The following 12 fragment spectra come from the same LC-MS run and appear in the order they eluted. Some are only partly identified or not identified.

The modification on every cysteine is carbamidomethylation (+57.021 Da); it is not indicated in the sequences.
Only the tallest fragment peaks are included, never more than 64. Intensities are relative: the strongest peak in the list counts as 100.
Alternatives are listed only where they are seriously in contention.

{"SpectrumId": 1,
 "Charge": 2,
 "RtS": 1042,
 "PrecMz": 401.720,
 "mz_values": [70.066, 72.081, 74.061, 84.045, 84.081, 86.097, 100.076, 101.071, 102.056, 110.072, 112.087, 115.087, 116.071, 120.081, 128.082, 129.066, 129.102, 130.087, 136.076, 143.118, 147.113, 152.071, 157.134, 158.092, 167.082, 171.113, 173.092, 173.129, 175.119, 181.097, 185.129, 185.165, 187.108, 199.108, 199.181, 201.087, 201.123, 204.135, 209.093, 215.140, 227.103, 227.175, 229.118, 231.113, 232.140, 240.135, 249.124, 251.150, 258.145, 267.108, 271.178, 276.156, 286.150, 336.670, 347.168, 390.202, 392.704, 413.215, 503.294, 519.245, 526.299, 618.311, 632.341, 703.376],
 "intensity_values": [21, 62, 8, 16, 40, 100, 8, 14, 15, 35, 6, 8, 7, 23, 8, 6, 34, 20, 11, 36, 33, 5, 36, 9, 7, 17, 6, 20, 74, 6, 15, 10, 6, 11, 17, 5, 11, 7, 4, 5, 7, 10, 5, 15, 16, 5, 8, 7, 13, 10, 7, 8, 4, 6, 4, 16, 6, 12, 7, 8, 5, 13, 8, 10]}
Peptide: ALVEGGEK
Match confidence: 80%
What each peak is: 147.11 y1, 276.16 y2, 390.20 y4, 519.25 y5, 618.31 y6, 185.13 b2, 129.10 y1-H2O, 130.09 y1-NH3, 258.15 y2-H2O, 157.13 a2, 72.08 imm V, 84.05 imm E-H2O, 84.08 imm K-NH3, 86.10 imm L/I, 102.06 imm E

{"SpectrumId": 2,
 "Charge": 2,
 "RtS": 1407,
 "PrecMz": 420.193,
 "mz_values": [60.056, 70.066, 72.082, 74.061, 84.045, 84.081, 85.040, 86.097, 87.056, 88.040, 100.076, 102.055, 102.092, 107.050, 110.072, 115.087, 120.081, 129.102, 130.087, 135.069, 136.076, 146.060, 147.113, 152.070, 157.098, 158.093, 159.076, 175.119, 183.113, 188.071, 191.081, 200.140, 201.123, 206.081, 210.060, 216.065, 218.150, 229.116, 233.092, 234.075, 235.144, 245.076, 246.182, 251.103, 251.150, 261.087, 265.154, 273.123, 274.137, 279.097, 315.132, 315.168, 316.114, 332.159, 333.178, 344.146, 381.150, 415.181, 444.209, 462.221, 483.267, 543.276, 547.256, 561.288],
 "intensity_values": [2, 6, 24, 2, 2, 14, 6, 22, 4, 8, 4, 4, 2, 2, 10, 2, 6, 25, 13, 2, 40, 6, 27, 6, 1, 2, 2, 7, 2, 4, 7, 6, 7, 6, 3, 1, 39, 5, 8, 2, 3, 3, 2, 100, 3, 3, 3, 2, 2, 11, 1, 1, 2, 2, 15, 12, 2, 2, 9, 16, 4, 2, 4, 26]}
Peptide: DYVEDAK
Match confidence: 90%
PTMs: none | Order not shown by the fragments: D1-Y2
What each peak is: 147.11 y1, 218.15 y2, 333.18 y3, 462.22 y4, 561.29 y5, 279.10 b2, 129.10 y1-H2O, 130.09 y1-NH3, 200.14 y2-H2O, 201.12 y2-NH3, 315.17 y3-H2O, 444.21 y4-H2O, 543.28 y5-H2O, 261.09 b2-H2O, 88.04 a1, 251.10 a2, 229.12 int. VE, 245.08 int. ED, 316.11 int. EDA, 344.15 int. VED, 415.18 int. VEDA, 72.08 imm V, 84.05 imm E-H2O, 84.08 imm K-NH3, 102.06 imm E, 136.08 imm Y

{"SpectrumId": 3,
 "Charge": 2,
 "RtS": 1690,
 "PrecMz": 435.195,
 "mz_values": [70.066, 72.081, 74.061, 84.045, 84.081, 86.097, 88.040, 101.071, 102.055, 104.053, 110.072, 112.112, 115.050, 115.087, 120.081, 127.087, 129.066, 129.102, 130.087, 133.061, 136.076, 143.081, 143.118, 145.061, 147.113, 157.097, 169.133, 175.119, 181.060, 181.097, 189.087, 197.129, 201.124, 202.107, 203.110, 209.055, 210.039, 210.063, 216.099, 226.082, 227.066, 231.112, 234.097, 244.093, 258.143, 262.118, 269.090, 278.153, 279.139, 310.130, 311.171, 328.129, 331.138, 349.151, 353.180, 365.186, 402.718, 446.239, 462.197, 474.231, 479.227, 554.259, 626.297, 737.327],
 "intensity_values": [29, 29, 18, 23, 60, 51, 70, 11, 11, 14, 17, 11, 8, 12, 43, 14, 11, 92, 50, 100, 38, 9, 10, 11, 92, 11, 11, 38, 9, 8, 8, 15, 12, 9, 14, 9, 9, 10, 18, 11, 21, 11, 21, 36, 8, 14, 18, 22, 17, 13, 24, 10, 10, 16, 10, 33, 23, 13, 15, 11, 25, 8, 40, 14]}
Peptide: NEFNAM[Oxidation]K
Match confidence: 85%
PTMs: oxidation on M6 | Order not shown by the fragments: N1-E2, A5-M6
What each peak is: 147.11 y1, 365.19 y3, 479.23 y4, 626.30 y5, 244.09 b2, 129.10 y1-H2O, 130.09 y1-NH3, 462.20 y4-NH3, 737.33 y6-H2O, 226.08 b2-H2O, 227.07 b2-NH3, 216.10 a2, 84.05 imm E-H2O, 84.08 imm K-NH3, 102.06 imm E, 104.05 imm M, 120.08 imm F

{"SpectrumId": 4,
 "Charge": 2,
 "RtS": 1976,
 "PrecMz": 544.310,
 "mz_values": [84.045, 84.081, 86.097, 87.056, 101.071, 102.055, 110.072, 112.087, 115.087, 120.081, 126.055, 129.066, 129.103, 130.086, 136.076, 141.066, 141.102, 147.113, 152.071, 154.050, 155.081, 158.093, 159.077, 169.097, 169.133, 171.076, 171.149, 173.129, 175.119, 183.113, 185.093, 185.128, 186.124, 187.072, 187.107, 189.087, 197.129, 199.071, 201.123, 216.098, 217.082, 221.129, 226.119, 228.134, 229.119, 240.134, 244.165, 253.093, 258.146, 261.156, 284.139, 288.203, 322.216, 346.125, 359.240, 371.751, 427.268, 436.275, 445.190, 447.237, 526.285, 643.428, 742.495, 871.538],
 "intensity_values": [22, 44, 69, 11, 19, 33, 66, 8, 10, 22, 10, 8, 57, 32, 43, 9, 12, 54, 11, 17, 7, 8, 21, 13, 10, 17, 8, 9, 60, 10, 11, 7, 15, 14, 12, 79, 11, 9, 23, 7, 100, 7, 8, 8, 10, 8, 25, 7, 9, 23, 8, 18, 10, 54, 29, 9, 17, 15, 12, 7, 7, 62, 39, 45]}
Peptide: SEEVLRGLGK
Match confidence: 65%
What each peak is: 147.11 y1, 643.43 y6, 322.22 y6(2+), 742.50 y7, 371.75 y7(2+), 871.54 y8, 436.28 y8(2+), 217.08 b2, 346.13 b3, 445.19 b4, 129.10 y1-H2O, 130.09 y1-NH3, 186.12 y2-H2O, 187.11 y2-NH3, 427.27 y8-H2O(2+), 199.07 b2-H2O, 189.09 a2, 201.12 int. EV-CO, 228.13 int. GLG, 229.12 int. EV, 84.05 imm E-H2O, 84.08 imm K-NH3, 86.10 imm L/I, 102.06 imm E, 112.09 imm R-NH3

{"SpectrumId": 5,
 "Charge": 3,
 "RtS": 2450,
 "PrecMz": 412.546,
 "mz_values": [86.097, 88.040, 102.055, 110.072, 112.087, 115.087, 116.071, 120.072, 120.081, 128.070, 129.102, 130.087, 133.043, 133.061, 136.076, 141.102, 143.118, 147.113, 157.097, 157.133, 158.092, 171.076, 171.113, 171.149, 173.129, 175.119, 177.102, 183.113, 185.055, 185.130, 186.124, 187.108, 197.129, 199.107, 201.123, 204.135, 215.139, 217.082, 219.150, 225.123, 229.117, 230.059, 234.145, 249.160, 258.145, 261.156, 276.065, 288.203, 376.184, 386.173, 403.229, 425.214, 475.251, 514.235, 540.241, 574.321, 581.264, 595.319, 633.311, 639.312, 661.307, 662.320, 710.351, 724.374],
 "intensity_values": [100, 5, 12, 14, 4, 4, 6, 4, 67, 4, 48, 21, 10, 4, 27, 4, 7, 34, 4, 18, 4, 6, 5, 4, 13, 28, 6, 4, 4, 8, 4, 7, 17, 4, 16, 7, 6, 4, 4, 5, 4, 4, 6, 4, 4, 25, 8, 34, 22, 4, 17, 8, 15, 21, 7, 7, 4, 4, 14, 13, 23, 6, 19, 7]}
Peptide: not identified

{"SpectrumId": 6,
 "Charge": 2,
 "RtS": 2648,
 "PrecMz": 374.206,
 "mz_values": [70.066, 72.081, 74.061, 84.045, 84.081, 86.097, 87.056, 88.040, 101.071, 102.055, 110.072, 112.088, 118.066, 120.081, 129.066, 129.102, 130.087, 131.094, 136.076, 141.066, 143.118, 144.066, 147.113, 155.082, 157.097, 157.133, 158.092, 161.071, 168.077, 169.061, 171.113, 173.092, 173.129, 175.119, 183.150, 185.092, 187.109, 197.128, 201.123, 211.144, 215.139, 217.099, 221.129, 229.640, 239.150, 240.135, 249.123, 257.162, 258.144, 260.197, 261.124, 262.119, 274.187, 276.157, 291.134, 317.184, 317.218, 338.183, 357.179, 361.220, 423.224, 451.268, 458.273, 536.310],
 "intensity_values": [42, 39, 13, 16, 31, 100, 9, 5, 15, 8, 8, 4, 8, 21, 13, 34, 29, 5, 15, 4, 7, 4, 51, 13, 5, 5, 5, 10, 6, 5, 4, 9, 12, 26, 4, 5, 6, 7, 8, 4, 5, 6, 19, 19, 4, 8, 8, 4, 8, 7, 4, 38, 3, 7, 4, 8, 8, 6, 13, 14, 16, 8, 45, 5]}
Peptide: none found

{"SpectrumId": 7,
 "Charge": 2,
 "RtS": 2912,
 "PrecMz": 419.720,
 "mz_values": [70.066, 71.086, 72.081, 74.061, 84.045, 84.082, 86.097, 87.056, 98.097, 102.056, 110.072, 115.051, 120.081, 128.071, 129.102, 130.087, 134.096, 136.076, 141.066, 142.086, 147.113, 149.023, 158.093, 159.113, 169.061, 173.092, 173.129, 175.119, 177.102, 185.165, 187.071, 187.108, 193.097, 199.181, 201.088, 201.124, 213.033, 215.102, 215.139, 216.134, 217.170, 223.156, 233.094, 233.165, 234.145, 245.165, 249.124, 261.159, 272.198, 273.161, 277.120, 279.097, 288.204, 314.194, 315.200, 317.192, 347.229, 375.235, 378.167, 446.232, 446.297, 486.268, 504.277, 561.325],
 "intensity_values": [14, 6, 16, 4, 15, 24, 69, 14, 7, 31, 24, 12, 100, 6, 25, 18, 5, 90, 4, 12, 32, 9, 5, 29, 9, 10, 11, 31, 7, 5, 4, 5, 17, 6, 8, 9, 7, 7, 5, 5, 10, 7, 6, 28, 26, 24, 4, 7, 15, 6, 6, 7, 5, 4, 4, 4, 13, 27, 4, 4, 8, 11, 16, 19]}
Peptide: GGYDVLSK
Match confidence: 95%
PTMs: none | Order not shown by the fragments: none
What each peak is: 147.11 y1, 234.15 y2, 347.23 y3, 446.30 y4, 561.33 y5, 115.05 b2, 129.10 y1-H2O, 130.09 y1-NH3, 216.13 y2-H2O, 215.14 y4-NH3(2+), 87.06 a2, 378.17 int. YDV, 72.08 imm V, 84.08 imm K-NH3, 86.10 imm L/I, 136.08 imm Y

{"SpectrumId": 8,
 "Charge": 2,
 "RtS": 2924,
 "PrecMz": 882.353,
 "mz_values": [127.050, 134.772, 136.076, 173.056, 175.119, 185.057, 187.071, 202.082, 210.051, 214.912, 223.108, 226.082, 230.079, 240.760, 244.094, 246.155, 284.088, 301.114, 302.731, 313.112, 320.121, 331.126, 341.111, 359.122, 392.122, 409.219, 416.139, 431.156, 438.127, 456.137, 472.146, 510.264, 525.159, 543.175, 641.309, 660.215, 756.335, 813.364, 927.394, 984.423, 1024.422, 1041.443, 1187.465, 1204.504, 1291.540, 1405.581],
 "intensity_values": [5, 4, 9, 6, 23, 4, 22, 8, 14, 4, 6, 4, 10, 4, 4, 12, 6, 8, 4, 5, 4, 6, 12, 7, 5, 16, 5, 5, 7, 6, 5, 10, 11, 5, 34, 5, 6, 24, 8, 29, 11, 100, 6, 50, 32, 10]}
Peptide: unidentified

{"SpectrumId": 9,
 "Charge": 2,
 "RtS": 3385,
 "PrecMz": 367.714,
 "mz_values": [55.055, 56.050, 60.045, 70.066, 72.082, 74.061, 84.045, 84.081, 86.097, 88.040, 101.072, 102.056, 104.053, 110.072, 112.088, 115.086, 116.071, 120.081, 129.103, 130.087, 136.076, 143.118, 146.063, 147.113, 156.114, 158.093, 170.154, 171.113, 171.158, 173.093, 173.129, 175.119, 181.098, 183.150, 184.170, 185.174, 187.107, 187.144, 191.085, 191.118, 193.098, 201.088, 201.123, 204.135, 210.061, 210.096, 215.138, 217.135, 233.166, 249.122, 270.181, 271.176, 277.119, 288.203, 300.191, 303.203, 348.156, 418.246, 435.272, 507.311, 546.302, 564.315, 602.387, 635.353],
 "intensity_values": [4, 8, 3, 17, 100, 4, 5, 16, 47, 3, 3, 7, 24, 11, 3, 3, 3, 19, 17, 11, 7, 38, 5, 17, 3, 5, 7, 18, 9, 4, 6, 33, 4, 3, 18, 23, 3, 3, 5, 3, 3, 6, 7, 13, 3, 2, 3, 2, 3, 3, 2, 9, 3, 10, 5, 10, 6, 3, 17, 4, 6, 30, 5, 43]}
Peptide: VAVFNGK
Match confidence: 70%
What each peak is: 147.11 y1, 204.14 y2, 564.32 y5, 635.35 y6, 171.11 b2, 270.18 b3, 129.10 y1-H2O, 130.09 y1-NH3, 187.11 y2-NH3, 143.12 a2, 72.08 imm V, 84.08 imm K-NH3, 120.08 imm F

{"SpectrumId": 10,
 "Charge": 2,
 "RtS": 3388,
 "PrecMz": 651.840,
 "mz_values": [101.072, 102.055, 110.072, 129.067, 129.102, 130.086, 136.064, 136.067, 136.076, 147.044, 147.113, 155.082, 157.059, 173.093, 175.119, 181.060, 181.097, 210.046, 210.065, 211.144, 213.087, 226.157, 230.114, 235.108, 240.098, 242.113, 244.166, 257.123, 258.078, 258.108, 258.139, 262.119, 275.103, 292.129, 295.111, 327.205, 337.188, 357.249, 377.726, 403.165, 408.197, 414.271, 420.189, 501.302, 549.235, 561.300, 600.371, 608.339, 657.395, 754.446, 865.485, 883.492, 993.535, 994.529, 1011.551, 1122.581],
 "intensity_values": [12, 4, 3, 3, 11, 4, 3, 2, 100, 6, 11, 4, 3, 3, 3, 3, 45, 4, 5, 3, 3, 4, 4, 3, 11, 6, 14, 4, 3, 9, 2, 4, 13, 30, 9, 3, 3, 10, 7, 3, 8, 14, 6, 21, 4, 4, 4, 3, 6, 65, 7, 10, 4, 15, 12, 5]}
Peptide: not identified

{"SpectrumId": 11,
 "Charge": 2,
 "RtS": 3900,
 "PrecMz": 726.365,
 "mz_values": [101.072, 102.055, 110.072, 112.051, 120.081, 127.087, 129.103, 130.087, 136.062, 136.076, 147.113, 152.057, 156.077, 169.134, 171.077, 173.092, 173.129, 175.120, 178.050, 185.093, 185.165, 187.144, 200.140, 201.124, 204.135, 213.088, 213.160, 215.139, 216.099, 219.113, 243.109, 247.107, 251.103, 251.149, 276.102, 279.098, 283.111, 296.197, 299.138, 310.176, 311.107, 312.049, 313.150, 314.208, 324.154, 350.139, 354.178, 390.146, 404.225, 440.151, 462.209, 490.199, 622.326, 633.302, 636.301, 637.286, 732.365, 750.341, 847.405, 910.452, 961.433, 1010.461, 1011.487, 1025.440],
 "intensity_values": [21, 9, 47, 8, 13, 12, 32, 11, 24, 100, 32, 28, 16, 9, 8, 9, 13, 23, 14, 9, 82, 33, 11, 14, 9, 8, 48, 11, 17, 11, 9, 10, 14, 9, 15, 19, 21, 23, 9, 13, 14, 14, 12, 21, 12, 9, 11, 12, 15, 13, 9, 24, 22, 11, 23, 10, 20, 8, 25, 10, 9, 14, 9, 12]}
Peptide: no peptide assigned

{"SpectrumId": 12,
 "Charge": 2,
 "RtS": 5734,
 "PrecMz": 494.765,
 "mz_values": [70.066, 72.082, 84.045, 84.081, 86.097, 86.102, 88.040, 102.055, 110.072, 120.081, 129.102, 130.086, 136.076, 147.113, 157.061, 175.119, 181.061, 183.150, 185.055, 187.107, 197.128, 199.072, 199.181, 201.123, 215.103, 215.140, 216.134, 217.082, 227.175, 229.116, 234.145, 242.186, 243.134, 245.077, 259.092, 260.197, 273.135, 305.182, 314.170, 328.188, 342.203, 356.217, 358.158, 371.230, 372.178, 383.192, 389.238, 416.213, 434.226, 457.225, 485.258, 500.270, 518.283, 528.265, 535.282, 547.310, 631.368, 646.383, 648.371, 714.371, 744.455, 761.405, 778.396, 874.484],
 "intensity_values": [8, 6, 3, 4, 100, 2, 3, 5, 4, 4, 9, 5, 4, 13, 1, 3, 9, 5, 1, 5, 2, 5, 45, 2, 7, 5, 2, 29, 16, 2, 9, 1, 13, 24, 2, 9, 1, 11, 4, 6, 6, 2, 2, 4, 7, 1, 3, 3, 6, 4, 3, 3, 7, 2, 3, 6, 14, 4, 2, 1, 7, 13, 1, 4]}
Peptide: DEILEELK
Match confidence: 95%
PTMs: none | Order not shown by the fragments: D1-E2
What each peak is: 147.11 y1, 260.20 y2, 389.24 y3, 518.28 y4, 631.37 y5, 744.46 y6, 245.08 b2, 358.16 b3, 129.10 y1-H2O, 130.09 y1-NH3, 242.19 y2-H2O, 371.23 y3-H2O, 500.27 y4-H2O, 88.04 a1, 217.08 a2, 215.14 int. EI-CO, 243.13 int. EI, 259.09 int. EE, 356.22 int. EIL, 372.18 int. LEE, 485.26 int. EILE, 84.05 imm E-H2O, 84.08 imm K-NH3, 86.10 imm L/I, 102.06 imm E
Probably mixed in: LLDVLEASK/2 at m/z 494.29, with 227.18 b2, 234.15 y2, 305.18 y3, 342.20 b3, 434.23 y4, 547.31 y5, 761.41 y7, 874.48 y8

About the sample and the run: The study's record names Caenorhabditis elegans and Homo sapiens. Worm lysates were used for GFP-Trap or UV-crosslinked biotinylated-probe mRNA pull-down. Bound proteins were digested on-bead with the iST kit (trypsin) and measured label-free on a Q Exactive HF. Cleavage enzyme: trypsin. MS/MS on Q Exactive HF, fragmentation by HCD.